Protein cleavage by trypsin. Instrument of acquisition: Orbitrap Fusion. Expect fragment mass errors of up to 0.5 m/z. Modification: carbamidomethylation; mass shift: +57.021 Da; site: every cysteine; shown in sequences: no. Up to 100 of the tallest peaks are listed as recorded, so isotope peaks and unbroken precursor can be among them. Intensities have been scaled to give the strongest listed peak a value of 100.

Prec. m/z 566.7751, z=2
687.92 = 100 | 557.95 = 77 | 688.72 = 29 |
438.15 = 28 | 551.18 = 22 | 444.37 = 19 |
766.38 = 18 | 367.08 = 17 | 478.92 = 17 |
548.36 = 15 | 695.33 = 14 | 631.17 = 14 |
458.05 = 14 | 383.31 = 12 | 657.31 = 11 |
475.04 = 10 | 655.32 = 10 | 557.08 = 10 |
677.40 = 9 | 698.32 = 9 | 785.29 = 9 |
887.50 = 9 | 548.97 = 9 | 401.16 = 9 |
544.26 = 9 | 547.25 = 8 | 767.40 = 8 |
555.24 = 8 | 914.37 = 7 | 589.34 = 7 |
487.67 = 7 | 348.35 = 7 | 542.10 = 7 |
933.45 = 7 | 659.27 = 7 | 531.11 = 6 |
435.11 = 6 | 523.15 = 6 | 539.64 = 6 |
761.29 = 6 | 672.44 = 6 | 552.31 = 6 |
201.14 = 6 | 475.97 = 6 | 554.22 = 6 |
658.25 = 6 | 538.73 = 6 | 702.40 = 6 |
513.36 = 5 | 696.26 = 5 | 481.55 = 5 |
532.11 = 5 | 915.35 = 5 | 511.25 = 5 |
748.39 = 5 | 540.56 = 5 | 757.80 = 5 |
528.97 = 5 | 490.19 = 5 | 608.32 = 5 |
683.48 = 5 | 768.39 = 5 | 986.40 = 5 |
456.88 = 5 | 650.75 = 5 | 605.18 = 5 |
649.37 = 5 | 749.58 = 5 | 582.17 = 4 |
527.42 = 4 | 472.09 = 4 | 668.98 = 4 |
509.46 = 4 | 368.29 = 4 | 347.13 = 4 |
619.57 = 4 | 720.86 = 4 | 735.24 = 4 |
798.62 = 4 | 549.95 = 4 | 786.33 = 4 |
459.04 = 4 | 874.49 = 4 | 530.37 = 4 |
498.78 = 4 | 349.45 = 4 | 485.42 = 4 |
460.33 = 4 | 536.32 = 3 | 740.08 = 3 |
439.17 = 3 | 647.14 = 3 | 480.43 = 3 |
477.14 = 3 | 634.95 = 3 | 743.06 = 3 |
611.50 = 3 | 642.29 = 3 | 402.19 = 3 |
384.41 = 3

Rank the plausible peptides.
FAESFLAPNH, probability 99%

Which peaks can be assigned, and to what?
367.08: y3, 438.15: y4, 551.18: y5, 698.32: y6, 785.29: y7, 914.37: y8, 435.11: b4, 582.17: b5, 695.33: b6, 766.38: b7, 201.14: b2-H2O, 748.39: b7-H2O, 557.95: precursor-H2O 2+, 439.17: y4 13C, 552.31: y5 13C, 696.26: b6 13C, 786.33: y7 13C, 915.35: y8 13C